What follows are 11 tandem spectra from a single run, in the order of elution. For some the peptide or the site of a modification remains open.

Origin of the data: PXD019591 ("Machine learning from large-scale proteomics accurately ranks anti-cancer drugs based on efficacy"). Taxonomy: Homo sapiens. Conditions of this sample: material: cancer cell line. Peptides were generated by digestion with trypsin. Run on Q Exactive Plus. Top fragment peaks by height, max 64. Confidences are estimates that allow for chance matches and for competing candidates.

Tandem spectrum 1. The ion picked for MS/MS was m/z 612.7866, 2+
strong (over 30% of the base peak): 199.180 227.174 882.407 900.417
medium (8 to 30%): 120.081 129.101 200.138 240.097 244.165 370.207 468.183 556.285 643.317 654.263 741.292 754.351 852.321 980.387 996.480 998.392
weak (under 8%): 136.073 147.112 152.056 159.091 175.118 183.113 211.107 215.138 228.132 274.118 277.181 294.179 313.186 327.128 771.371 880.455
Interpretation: IIEQSWGS[Phospho]PK
ID confidence: very high, 99%
Intensity explained: 73%; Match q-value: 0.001; Order not shown by the fragments: E3-Q4, G7-S8
Peak labels: 129.101 [y1-H2O+], 147.112 [y1+], 159.091 [imm W], 199.180 [a2+], 227.174 [b2+], 244.165 [y2+], 274.118 [internal SW], 313.186 [y3-H3PO4+], 370.207 [y4-H3PO4+], 468.183 [y4+], 556.285 [y5-H3PO4+], 643.317 [y6-H3PO4+], 654.263 [y5+], 741.292 [y6+], 771.371 [y7-H3PO4+], 852.321 [y7-NH3+], 900.417 [y8-H3PO4+], 980.387 [y8-H2O+], 998.392 [y8+]

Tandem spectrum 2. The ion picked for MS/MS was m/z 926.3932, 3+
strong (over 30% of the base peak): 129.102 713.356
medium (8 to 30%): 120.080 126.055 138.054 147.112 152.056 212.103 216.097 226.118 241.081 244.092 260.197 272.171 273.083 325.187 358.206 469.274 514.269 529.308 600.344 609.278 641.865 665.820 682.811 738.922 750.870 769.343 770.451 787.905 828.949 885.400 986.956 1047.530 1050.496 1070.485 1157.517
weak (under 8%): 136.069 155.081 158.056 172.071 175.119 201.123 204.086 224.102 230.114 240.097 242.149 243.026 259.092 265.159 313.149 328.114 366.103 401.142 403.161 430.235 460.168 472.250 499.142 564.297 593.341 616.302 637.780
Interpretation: [Carbamyl]-NDQDTWDYTNPNLSGQGDPGSNPNK
ID confidence: very low, 35%
Peak labels: 129.102 [y1-H2O+], 147.112 [y1+], 158.056 [b1+], 273.083 [b2+], 313.149 [internal TNP], 325.187 [internal PNL], 358.206 [y3+], 401.142 [b3+], 403.161 [internal DTW], 460.168 [internal DQDT], 472.250 [y4+], 499.142 [b4-NH3+], 616.302 [y6+], 713.356 [y7+], 885.400 [y9+], 1070.485 [y11+], 1157.517 [y12+]

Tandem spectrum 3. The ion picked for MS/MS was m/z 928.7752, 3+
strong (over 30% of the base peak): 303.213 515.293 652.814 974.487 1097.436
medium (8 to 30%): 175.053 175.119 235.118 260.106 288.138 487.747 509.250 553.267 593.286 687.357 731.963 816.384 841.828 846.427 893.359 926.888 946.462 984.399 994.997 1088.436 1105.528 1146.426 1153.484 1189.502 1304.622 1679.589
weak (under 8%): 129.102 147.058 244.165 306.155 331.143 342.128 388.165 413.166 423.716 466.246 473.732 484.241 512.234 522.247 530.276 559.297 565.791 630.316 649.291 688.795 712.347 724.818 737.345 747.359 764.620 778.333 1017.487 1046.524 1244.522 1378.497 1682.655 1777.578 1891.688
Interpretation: no peptide assigned

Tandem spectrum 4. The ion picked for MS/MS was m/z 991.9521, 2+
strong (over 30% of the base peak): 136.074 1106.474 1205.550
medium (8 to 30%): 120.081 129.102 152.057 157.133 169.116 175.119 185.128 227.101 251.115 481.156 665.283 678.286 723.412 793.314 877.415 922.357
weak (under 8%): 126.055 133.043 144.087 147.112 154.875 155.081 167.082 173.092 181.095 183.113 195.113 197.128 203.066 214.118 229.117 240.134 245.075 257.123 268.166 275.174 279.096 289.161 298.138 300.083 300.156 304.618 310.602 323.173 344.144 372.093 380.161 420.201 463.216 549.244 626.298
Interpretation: ALSDYDLVLAEDEEMNR
ID confidence: very high, 98%
Intensity explained: 66%; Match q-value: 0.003; Order not shown by the fragments: A1-L2, S3-D6, L9-A10
Peak labels: 136.074 [imm Y], 157.133 [a2+], 175.119 [y1+], 185.128 [b2+], 203.066 [internal SD], 229.117 [internal DL], 245.075 [internal ED], 279.096 [internal DY], 289.161 [y2+], 420.201 [y3+], 481.156 [internal SDYD], 549.244 [y4+], 665.283 [b6+], 678.286 [y5+], 793.314 [y6+], 922.357 [y7+], 1106.474 [y9+], 1205.550 [y10+]

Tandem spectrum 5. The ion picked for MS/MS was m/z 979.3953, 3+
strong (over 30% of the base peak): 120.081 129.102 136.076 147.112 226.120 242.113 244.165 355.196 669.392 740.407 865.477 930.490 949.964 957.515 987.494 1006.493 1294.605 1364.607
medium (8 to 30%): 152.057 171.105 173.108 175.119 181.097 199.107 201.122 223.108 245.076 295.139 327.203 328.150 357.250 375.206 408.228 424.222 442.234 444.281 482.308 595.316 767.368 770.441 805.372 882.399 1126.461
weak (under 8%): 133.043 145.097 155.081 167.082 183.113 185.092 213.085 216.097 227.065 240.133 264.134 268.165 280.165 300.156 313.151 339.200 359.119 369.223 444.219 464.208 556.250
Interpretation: TAS[Phospho]IS[Phospho]SS[Phospho]PSEGTPTVGSYGC[Carbamidomethyl]TPQSLPK
ID confidence: very low, 20%
Other candidates: T[Phospho]ASIS[Phospho]SS[Phospho]PSEGTPTVGSYGC[Carbamidomethyl]TPQSLPK, very low, 20%; T[Phospho]ASIS[Phospho]SSPSEGT[Phospho]PTVGSYGC[Carbamidomethyl]TPQSLPK, very low, 15%; TAS[Phospho]IS[Phospho]SSPSEGT[Phospho]PTVGSYGC[Carbamidomethyl]TPQSLPK, very low, 15%
The peaks do not settle the modification site.
Peak labels (first sequence): 129.102 [y1-H2O+], 133.043 [imm C(cam)], 136.076 [imm Y], 145.097 [a2+], 147.112 [y1+], 155.081 [b2-H2O+], 242.113 [b3-H3PO4+], 244.165 [y2+], 295.139 [internal PQS-H2O], 300.156 [internal TPT], 313.151 [internal PQS], 355.196 [b4-H3PO4+], 357.250 [y3+], 444.281 [y4+], 669.392 [y6+], 770.441 [y7+], 987.494 [y9+], 1294.605 [y12+]

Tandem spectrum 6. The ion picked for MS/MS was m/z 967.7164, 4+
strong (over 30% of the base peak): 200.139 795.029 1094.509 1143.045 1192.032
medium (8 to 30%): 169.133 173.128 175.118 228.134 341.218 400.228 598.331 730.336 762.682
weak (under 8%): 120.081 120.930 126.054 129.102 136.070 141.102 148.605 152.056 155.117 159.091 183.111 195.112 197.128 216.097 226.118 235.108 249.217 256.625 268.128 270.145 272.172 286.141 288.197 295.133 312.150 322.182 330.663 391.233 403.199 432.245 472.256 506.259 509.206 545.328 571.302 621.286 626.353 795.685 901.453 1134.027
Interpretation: NIIGDISTSTVSTPVPPPVDDTWLQSASSHS[Phospho]PTPQR
ID confidence: low, 55%
Other candidates: NIIGDISTSTVSTPVPPPVDDTWLQSASS[Phospho]HSPTPQR, very low, 15%; NIIGDISTSTVSTPVPPPVDDTWLQSAS[Phospho]SHSPTPQR, very low, 10%; NIIGDISTSTVSTPVPPPVDDTWLQS[Phospho]ASSHSPTPQR, very low, 5%
The peaks do not settle the modification site.
Peak labels (first sequence): 159.091 [imm W], 169.133 [internal PV-CO], 175.118 [y1+], 195.112 [internal PP], 197.128 [internal PV], 200.139 [a2+], 216.097 [internal QS], 226.118 [internal PQ], 228.134 [b2+], 286.141 [internal IGD], 341.218 [b3+], 391.233 [internal PVPP], 400.228 [y3+], 506.259 [internal PPPVD], 598.331 [y5+], 621.286 [internal PPPVDD], 626.353 [b6+], 730.336 [y19+++], 762.682 [y20+++], 795.029 [y21+++], 901.453 [b9+], 1094.509 [y20-H3PO4++], 1143.045 [y21-H3PO4++], 1192.032 [y21++]

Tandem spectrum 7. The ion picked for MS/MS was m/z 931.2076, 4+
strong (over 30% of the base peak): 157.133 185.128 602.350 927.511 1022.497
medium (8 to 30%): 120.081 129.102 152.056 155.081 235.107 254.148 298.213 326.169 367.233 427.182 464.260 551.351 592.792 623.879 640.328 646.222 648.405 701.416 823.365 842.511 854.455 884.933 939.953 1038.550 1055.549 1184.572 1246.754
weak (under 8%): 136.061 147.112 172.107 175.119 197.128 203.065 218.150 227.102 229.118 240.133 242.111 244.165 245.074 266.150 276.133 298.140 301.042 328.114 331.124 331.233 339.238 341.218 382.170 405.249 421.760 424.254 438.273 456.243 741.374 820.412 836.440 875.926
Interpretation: AILPGVLGSETLSNEVFQES[Phospho]EEEKQPEVPSSLAK
ID confidence: high, 90%
Intensity explained: 65%; Order not shown by the fragments: A1-I2, P4-V6, L7-Q25, P26-E27, P29-S31
Peak labels: 120.081 [imm F], 129.102 [y1-H2O+], 147.112 [y1+], 155.081 [internal PG], 157.133 [a2+], 185.128 [b2+], 197.128 [internal VP], 218.150 [y2+], 227.102 [internal PE], 229.118 [internal EV], 254.148 [internal PGV], 276.133 [internal FQ], 298.213 [b3+], 326.169 [internal PEV], 331.124 [internal SNE], 331.233 [y3+], 367.233 [internal LPGV], 424.254 [internal PGVLG], 456.243 [internal PSSLA], 464.260 [y9++], 551.351 [b6+], 602.350 [y6+], 701.416 [y7+], 820.412 [y15-H3PO4++], 884.933 [y16-H3PO4++], 927.511 [y9+], 1022.497 [y18-H3PO4++], 1038.550 [y10-NH3+]

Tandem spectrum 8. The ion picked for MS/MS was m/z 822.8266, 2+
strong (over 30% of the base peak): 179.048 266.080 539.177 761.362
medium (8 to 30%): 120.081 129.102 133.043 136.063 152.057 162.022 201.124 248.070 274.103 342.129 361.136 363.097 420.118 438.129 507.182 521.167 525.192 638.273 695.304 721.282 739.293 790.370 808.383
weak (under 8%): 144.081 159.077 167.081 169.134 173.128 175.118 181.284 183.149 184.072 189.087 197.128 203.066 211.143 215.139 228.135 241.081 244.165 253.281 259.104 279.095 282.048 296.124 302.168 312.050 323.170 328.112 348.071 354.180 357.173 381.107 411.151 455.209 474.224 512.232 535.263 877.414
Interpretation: NS[Phospho]PEDLGLSLTGDSC[Carbamidomethyl]
ID confidence: very high, 99%
Intensity explained: 70%; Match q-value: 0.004; Order not shown by the fragments: N1-S2, P3-L8, S9-L10
Peak labels: 133.043 [imm C(cam)], 159.077 [internal TG], 173.128 [internal LS-CO], 179.048 [y1+], 184.072 [b2-H3PO4+], 197.128 [internal LT-H2O], 201.124 [internal LS], 203.066 [internal DS], 215.139 [internal LT], 248.070 [y2-H2O+], 266.080 [y2+], 274.103 [internal TGD], 282.048 [b2+], 342.129 [internal PED], 361.136 [internal TGDS], 363.097 [y3-H2O+], 381.107 [y3+], 420.118 [y4-H2O+], 438.129 [y4+], 512.232 [internal PEDLG], 521.167 [y5-H2O+], 525.192 [b5-H3PO4+], 539.177 [y5+], 638.273 [b6-H3PO4+], 695.304 [b7-H3PO4+], 721.282 [y7-H2O+], 739.293 [y7+], 808.383 [b8-H3PO4+]

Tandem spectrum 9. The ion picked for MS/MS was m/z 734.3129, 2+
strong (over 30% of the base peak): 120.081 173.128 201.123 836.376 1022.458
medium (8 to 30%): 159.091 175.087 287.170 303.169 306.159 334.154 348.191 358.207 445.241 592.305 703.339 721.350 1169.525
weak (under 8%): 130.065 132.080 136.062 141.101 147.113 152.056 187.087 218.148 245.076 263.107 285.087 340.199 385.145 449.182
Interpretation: SLFWDEFSAS[Phospho]AK
ID confidence: very high, 98%
Intensity explained: 89%; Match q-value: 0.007; Order not shown by the fragments: S1-L2, W4-A9
Peak labels: 120.081 [imm F], 147.113 [y1+], 159.091 [imm W], 173.128 [a2+], 201.123 [b2+], 218.148 [y2+], 245.076 [internal DE], 287.170 [y3-H3PO4+], 306.159 [internal FW-CO], 334.154 [internal FW], 348.191 [b3+], 358.207 [y4-H3PO4+], 385.145 [y3+], 445.241 [y5-H3PO4+], 449.182 [internal FWD], 592.305 [y6-H3PO4+], 721.350 [y7-H3PO4+], 836.376 [y8-H3PO4+], 1022.458 [y9-H3PO4+], 1169.525 [y10-H3PO4+]

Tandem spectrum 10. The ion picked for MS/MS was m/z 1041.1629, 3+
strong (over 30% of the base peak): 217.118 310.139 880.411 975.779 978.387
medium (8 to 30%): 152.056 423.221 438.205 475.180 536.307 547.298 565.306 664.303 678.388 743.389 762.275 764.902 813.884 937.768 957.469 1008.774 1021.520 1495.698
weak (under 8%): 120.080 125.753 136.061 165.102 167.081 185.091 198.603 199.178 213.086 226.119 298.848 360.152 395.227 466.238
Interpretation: INHTVILDDPFDDPPDLLIPDRS[Phospho]PEPT
ID confidence: high, 90%
Intensity explained: 70%; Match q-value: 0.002; Order not shown by the fragments: I1-T4, L7-D9, P10-D13, P14-I19, P20-E25, P26-T27
Peak labels: 120.080 [imm F], 185.091 [internal DP-CO], 213.086 [internal DP], 217.118 [y2+], 310.139 [internal DPP], 360.152 [internal DPF], 423.221 [internal PPDL], 466.238 [b4+], 475.180 [internal DDPF], 536.307 [internal PPDLL], 547.298 [b5-H2O+], 565.306 [b5+], 678.388 [b6+], 762.275 [internal PDRS[Phospho]PE], 764.902 [y14-H3PO4++], 813.884 [y14++], 880.411 [y8-H3PO4+], 978.387 [y8+], 1021.520 [b9+], 1495.698 [b13+]

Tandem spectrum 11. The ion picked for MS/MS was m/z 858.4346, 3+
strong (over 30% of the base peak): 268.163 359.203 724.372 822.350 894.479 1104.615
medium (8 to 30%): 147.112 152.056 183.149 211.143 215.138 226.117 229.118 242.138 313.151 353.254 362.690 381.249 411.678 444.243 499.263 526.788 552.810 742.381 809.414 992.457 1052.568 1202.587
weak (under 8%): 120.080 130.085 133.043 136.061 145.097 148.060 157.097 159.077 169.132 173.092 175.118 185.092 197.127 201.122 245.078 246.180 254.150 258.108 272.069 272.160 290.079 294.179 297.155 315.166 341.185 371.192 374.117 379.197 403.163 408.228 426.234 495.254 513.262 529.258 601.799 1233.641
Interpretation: ATSALSLELQEVEPLGLPQAS[Phospho]PSR
ID confidence: high, 90%
Intensity explained: 72%; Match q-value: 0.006; Order not shown by the fragments: A1-T2, S3-L5, S6-E13, P14-L15, G16-L17, P18-S21, P22-S23
Peak labels: 145.097 [a2+], 157.097 [internal PS-CO], 159.077 [internal SA], 173.092 [b2+], 175.118 [y1+], 183.149 [internal PL-CO], 185.092 [internal PS], 201.122 [internal LS], 211.143 [internal PL], 226.117 [internal PQ], 229.118 [internal EV], 254.150 [internal SAL-H2O], 258.108 [internal QE], 268.163 [internal PLG], 272.160 [internal SAL], 297.155 [internal PQA], 313.151 [b4-H2O+], 359.203 [y3+], 362.690 [y7-H3PO4++], 371.192 [internal ELQ], 381.249 [internal PLGL], 403.163 [y7-NH3++], 411.678 [y7++], 426.234 [b5-H2O+], 444.243 [b5+], 499.263 [y5-H3PO4+], 513.262 [b6-H2O+], 552.810 [y11-H3PO4++], 601.799 [y11++], 724.372 [y7-H3PO4+], 822.350 [y7+], 894.479 [y9-H3PO4+], 992.457 [y9+], 1104.615 [y11-H3PO4+], 1202.587 [y11+]